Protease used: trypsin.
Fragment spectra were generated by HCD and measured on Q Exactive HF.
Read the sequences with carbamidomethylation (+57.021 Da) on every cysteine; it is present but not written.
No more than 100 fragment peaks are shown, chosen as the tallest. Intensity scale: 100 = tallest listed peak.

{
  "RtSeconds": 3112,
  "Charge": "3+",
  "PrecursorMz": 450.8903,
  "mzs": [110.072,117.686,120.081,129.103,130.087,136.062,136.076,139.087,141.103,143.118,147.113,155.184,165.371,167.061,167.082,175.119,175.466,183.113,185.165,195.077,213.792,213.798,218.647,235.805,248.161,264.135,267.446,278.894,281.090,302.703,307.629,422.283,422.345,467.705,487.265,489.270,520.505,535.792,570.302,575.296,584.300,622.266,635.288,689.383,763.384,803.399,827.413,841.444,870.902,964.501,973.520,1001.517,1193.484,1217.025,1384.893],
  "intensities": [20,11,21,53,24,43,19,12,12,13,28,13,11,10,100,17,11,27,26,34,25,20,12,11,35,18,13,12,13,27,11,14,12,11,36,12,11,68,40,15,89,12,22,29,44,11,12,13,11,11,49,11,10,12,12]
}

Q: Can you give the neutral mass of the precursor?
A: 1349.649 Da [(m/z − 1.00728) × 3].

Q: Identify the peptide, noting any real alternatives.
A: IS(ph)PPIKEEETK
How sure: 0.99

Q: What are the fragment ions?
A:
535.792 y9^2
129.103 y1-H2O
973.520 y8
763.384 y6
570.302 y10-H3PO4^2
487.265 y8^2
248.161 y2
147.113 y1
183.113 b2-H3PO4
130.087 y1-NH3
635.288 y5
281.090 b2
827.413 b7-H2O

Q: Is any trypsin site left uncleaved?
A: The sequence shows 1: after K6.